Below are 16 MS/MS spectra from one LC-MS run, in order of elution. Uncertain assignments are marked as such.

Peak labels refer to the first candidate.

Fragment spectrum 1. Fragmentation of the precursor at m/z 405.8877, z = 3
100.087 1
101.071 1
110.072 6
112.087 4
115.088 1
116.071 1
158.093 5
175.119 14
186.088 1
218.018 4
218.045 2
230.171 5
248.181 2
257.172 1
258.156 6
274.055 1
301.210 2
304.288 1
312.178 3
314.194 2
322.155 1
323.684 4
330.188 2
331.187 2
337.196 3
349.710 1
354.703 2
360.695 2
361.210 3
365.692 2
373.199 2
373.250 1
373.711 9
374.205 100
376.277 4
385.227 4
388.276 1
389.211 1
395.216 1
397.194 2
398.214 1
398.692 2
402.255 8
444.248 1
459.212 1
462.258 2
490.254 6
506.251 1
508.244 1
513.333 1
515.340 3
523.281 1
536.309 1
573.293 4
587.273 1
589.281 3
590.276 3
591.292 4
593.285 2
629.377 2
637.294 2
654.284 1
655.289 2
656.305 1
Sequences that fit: unknown

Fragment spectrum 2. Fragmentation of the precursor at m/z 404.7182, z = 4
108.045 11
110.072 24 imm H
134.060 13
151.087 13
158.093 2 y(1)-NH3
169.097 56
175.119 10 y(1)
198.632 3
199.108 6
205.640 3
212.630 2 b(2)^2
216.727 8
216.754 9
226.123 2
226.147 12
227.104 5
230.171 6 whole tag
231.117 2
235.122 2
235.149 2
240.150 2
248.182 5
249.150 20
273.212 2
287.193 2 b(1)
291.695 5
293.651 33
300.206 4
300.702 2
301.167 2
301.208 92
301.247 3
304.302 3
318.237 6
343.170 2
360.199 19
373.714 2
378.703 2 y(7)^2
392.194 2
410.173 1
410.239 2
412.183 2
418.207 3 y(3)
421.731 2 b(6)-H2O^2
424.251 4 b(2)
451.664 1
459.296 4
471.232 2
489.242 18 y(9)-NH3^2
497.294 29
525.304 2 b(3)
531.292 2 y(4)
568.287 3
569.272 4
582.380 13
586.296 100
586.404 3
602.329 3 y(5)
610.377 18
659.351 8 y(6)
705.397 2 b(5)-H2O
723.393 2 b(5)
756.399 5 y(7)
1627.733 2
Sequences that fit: {"(+229.16)-GHTPTHPGALNQ(+0.98)R": 0.70, "(+229.16)-GHTPTHPGALN(+0.98)QR": 0.30}
Same sequence; the site is what is uncertain.
Taxon: Rattus norvegicus

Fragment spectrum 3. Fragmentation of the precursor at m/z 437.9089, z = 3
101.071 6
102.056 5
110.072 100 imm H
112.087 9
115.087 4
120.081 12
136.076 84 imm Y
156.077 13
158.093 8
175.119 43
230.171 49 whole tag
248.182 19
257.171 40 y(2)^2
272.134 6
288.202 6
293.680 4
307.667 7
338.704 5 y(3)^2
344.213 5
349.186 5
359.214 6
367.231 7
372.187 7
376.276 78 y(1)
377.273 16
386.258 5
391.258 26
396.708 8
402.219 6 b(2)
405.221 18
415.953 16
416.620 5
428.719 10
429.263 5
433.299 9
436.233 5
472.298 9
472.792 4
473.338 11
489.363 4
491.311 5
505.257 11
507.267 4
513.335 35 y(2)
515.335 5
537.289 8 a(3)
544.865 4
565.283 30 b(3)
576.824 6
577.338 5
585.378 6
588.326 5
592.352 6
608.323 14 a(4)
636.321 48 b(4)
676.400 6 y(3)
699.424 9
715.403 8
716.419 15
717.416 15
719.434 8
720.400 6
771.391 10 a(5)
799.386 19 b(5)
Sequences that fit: {"(+229.16)-N(+0.98)GYAYHK(+229.16)": 0.65, "anything else": 0.35}

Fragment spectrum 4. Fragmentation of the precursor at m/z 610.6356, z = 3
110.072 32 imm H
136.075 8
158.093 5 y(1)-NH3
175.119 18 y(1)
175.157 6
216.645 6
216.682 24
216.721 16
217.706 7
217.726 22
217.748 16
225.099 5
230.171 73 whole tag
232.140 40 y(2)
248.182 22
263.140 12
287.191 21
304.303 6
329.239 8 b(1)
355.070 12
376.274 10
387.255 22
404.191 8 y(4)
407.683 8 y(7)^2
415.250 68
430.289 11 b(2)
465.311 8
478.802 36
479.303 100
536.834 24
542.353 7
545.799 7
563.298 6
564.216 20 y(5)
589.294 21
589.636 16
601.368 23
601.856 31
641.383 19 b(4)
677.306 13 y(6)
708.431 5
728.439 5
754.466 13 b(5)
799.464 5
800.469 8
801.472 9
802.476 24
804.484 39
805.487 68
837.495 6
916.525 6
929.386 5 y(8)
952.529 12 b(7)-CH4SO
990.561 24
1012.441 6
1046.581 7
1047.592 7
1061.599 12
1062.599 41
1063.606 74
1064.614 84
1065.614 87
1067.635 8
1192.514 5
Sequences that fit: {"(+229.16)-VTPNLM(+15.99)DHLC(+57.02)GN(+0.98)GR": 0.90}
Elemental formula: C72[13C]4H125N22[15N]O25S2; Taxon: Rattus norvegicus

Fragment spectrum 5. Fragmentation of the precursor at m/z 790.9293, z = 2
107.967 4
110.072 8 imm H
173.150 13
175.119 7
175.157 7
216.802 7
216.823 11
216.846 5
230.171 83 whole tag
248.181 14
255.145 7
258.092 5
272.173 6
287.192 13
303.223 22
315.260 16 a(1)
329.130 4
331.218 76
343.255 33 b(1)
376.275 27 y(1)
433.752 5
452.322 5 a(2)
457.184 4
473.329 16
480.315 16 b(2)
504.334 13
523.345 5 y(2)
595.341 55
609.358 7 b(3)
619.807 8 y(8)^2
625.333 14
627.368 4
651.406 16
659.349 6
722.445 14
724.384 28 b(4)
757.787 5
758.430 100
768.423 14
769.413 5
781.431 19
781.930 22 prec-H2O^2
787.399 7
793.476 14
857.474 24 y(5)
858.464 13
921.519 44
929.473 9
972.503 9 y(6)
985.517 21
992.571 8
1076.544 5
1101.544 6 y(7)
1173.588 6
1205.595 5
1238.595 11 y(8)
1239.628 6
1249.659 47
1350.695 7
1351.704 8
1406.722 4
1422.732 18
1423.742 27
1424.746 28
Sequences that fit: {"(+229.16)-IHEN(+0.98)GYNFK(+229.16)": 0.99}
Elemental formula: C67[13C]8H111N15[15N]2O20

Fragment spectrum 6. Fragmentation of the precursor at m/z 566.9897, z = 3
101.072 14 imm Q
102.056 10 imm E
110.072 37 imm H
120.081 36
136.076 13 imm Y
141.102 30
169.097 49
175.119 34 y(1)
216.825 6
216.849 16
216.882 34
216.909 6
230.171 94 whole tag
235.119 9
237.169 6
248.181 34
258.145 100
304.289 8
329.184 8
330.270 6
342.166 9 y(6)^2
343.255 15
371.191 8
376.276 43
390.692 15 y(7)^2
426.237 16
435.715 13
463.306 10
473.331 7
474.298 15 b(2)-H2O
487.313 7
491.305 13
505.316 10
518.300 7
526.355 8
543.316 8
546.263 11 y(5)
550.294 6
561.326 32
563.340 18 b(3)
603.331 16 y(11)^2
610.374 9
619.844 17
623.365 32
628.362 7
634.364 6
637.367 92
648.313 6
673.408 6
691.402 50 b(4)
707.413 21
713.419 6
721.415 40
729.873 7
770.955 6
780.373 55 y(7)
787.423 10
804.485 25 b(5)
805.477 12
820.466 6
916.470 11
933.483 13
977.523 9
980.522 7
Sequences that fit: {"(+229.16)-YVAQLLPHNEAGR at M+2": 0.90}
Elemental formula: C73[13C]4H122N21[15N]O21

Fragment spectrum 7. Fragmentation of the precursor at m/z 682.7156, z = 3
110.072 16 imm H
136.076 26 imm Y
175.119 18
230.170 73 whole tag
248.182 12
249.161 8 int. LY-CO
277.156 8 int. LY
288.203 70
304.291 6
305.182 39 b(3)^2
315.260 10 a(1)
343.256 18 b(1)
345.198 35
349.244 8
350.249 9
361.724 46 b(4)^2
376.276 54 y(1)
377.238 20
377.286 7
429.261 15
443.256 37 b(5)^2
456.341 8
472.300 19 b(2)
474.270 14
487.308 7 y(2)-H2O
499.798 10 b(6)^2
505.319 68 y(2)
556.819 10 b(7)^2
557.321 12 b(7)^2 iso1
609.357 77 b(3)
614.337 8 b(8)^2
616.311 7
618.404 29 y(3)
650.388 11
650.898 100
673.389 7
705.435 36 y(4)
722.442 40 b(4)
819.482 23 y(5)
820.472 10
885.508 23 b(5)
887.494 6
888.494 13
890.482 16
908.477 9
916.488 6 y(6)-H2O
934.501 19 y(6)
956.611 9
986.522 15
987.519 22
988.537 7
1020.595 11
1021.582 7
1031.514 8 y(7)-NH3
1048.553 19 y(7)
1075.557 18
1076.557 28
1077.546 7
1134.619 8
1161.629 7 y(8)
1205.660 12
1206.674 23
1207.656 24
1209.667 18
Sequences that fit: {"(+229.16)-LEHLYLNN(+0.98)NSIEK(+229.16)": 0.85, "(+229.16)-LEHLYLNNN(+0.98)SIEK(+229.16)": 0.10}
Same sequence; the site is what is uncertain.
Elemental formula: C86[13C]8H150N20[15N]2O28; Taxon: Rattus norvegicus

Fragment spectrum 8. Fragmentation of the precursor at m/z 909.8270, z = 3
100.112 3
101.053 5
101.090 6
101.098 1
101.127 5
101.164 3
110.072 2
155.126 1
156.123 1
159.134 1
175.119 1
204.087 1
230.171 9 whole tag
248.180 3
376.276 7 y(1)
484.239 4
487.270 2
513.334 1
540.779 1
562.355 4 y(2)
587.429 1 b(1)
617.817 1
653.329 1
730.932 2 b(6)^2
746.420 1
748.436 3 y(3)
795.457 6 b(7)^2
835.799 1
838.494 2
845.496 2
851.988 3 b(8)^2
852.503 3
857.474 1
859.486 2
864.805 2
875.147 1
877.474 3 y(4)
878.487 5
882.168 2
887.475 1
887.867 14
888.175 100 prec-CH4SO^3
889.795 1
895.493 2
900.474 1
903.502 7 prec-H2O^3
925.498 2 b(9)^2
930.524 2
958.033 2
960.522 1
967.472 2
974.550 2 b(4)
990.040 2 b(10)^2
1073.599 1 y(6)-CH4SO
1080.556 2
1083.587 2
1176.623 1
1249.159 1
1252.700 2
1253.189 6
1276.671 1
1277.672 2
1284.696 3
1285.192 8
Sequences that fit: {"(+229.16)-K(+229.16)EEEK(+229.16)EELM(+15.99)EWWK(+229.16) at M+1": 0.90}
Elemental formula: C113[13C]16H200N22[15N]4O35S; Taxon: Rattus norvegicus

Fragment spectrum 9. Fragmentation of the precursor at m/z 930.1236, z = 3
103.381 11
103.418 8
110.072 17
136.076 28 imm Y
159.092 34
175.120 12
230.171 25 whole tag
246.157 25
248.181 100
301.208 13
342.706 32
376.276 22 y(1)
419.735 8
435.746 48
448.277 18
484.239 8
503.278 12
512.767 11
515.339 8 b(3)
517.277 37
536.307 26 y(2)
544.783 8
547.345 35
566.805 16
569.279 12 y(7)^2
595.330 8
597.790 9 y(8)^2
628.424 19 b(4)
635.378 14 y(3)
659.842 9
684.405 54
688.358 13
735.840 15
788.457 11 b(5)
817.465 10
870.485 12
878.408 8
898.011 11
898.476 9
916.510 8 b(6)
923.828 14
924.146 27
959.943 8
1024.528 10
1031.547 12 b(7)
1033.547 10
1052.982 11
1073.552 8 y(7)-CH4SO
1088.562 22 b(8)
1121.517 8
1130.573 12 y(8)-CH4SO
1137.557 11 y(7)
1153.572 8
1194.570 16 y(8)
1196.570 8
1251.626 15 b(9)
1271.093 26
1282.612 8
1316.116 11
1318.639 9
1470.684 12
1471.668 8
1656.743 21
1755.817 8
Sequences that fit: {"(+229.16)-VSVLC(+57.02)QDGYLTQ(+0.98)GPEEM(+15.99)VC(+57.02)K(+229.16)": 0.70, "(+229.16)-VSVLC(+57.02)QDGYLTQGPEEM(+15.99)VC(+57.02)K(+229.16) at M+1": 0.20, "anything else": 0.10}
A deamidated peptide is hard to tell from a heavier isotope of the unmodified one.

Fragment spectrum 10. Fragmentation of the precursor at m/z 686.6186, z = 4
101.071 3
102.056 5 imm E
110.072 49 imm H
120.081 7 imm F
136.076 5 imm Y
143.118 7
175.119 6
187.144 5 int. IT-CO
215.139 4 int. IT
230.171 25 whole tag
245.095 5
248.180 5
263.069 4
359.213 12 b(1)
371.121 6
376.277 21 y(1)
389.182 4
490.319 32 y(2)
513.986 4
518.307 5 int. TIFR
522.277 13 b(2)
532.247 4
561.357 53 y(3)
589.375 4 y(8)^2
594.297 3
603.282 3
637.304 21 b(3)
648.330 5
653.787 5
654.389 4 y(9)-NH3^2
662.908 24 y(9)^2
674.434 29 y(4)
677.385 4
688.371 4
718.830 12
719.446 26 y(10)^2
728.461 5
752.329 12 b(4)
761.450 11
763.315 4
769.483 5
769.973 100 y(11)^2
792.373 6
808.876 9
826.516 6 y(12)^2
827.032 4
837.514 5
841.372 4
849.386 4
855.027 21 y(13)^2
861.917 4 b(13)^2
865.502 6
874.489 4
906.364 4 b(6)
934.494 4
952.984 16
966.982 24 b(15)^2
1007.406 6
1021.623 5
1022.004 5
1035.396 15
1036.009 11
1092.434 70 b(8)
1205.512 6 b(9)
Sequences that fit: {"(+229.16)-EYDDN(-17.03)GEGITIFRPLHLANK(+229.16)": 0.75, "anything else": 0.25}

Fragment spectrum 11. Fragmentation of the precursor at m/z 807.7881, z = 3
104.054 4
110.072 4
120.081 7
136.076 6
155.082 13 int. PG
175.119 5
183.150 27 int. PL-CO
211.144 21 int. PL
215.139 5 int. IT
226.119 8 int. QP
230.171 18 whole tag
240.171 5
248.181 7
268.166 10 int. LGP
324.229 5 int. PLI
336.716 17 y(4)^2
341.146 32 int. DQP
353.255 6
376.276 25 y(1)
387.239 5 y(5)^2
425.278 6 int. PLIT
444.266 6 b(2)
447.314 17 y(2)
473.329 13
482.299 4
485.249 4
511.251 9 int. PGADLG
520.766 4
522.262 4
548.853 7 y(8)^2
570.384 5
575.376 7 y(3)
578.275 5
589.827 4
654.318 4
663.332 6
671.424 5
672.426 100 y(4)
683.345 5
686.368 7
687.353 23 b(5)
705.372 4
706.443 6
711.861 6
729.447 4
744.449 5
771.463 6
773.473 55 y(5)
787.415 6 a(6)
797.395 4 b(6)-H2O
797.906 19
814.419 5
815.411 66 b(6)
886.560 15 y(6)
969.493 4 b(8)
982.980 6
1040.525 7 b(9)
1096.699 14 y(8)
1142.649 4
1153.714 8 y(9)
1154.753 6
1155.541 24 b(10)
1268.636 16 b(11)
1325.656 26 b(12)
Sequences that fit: {"(+229.16)-VN(+0.98)AGDQPGADLGPLITPQAK(+229.16)": 0.95}
Elemental formula: C101[13C]8H179N25[15N]2O34; Taxon: Rattus norvegicus

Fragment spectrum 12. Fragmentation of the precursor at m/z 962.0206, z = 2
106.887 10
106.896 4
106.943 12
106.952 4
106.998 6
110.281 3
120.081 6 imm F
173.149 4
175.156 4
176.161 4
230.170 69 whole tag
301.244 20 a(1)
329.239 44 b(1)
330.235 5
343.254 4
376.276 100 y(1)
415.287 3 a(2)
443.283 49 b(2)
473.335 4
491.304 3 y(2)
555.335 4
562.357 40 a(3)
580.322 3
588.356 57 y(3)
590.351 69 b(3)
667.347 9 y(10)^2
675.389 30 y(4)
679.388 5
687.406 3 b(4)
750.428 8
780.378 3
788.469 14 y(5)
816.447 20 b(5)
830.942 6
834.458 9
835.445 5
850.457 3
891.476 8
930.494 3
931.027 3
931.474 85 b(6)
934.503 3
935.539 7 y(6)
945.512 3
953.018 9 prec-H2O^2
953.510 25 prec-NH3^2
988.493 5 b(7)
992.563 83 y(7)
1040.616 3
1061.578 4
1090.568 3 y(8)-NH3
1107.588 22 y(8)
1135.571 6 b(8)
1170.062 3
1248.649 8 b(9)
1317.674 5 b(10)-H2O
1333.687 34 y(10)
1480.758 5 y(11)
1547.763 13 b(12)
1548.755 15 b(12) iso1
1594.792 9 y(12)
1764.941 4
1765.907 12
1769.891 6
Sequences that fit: {"(+229.16)-VNFPEN(+0.98)GFLSPDK(+229.16)": 0.99}
Elemental formula: C83[13C]8H137N17[15N]2O26; Taxon: Rattus norvegicus

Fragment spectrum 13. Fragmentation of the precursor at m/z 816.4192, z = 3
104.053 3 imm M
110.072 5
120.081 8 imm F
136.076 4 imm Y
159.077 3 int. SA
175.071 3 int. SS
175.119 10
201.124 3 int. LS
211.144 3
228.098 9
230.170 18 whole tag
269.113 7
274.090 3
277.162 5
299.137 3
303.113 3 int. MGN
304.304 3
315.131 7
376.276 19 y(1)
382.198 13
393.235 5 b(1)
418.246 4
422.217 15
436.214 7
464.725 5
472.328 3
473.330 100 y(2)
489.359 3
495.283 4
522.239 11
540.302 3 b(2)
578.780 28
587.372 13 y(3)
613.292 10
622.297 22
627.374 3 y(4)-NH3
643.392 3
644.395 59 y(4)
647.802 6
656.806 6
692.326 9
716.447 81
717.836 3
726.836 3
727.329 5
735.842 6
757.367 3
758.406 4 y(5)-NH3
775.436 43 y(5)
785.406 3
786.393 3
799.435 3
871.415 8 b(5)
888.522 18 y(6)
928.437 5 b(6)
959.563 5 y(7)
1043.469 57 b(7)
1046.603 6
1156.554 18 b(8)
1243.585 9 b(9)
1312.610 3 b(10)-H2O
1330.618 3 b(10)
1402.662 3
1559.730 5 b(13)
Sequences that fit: {"(+229.16)-YFDS(-18.01)FGDLSSASAIMGNPK(+229.16)": 0.50, "(+229.16)-YFD(-18.01)SFGDLSSASAIMGNPK(+229.16)": 0.40}
Same sequence; the site is what is uncertain.

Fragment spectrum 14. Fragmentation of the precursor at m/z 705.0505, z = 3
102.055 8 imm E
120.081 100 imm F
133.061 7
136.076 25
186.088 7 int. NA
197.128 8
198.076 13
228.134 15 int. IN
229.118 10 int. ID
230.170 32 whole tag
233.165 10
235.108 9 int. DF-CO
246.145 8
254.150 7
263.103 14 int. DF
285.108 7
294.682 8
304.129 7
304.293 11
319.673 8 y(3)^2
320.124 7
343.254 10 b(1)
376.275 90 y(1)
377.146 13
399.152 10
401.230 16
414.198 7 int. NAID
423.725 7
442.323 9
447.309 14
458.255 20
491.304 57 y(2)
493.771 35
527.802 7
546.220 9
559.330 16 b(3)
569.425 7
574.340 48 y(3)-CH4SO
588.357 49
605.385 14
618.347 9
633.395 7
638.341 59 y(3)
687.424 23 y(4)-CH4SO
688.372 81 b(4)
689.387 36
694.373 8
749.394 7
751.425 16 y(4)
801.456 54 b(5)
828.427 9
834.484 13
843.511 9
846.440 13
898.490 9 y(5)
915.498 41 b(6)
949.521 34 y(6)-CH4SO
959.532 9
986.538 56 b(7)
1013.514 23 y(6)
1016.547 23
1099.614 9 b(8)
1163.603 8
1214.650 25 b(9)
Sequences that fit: {"(+229.16)-ITDEINAIDFLM(+15.99)DK(+229.16) at M+1": 0.99}
Elemental formula: C88[13C]8H156N18[15N]2O30S

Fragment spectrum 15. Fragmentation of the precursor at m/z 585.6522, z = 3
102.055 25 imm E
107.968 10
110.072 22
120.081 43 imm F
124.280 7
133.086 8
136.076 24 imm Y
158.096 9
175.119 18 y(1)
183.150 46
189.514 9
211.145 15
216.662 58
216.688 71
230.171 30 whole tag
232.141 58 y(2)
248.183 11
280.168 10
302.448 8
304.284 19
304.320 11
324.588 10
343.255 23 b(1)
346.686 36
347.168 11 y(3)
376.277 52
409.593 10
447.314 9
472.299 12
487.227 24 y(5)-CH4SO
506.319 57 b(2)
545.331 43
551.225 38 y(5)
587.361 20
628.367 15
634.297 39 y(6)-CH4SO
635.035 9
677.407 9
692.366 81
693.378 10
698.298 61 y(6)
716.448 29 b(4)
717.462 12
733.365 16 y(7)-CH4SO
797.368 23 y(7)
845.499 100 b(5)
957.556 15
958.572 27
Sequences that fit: {"(+229.16)-LYPLEIVFGM(+15.99)N(+0.98)GR": 0.99}
Elemental formula: C78[13C]4H128N17[15N]O22S

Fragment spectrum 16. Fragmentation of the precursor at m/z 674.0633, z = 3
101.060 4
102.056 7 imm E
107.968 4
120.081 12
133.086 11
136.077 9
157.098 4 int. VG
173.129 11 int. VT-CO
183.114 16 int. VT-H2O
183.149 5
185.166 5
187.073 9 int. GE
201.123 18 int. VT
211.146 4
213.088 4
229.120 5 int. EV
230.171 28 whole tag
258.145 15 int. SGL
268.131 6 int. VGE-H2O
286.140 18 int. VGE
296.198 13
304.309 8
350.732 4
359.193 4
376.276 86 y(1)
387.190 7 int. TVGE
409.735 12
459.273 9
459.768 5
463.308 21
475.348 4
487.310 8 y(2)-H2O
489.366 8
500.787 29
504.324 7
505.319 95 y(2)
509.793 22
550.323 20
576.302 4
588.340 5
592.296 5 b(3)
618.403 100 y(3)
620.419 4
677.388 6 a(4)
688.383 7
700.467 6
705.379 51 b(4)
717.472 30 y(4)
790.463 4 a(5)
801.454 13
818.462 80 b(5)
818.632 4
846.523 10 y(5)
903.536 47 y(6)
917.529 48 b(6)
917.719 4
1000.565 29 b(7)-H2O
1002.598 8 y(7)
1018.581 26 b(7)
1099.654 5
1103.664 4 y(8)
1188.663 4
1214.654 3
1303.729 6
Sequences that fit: {"(+229.16)-W(+31.99)SGLLVTVGEVLEK(+229.16)": 0.85, "anything else": 0.15}
Elemental formula: C87[13C]8H156N18[15N]2O27

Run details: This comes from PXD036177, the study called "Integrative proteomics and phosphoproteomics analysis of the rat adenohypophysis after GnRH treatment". Sample origin: Rattus norvegicus. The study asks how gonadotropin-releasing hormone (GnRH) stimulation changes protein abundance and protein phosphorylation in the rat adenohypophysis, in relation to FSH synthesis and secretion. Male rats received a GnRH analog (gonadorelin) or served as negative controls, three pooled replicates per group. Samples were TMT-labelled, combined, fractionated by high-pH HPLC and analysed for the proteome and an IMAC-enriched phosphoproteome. The sample: material: adenohypophysis; multiplexed conditions: negative control and GnRH (gonadorelin) treated. For digestion, trypsin was used. Tandem mass spectra were obtained on Q Exactive HF by means of HCD fragmentation.